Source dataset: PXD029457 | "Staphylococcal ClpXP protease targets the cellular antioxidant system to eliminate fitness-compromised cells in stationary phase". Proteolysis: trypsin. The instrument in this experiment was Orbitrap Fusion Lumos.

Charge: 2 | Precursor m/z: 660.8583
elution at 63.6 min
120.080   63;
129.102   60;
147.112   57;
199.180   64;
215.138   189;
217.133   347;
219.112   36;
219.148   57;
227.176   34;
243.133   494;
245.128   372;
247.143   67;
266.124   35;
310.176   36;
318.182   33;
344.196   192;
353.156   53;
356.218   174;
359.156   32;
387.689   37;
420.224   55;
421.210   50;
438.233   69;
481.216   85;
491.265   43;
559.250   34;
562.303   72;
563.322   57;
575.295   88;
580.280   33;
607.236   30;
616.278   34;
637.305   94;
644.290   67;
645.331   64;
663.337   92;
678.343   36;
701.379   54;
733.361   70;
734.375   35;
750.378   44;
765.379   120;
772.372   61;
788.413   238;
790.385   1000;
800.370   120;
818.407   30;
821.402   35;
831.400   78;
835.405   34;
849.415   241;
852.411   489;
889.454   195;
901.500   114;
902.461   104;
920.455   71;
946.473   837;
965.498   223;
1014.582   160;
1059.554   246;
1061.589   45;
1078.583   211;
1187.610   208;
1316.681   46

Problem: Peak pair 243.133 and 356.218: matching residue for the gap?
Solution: They sit 113.085 apart, and that matches leucine or isoleucine (L/I) (residue mass 113.084).

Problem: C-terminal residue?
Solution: Lysine, K.

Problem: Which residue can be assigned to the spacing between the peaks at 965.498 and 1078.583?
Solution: Delta = 113.085; match: leucine or isoleucine (L/I) (residue mass 113.084).

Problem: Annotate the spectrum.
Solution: y1 147.11, y5 563.32, y6 678.34, y7 765.38, y8 852.41, y9 965.50, y10 1078.58, b2 243.13, b3 356.22, y1-H2O 129.10, y7-CH4SO 701.38, y8-CH4SO 788.41, y9-CH4SO 901.50, y10-CH4SO 1014.58, a2 215.14

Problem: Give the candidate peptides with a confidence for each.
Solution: LELLSSDGM(+15.99)LVK (prob. 99%)

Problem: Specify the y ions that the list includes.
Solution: y1, y5, y6, y7, y8, y9 and y10.

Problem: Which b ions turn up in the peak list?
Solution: b2 and b3.

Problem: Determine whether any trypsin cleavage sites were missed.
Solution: There are none.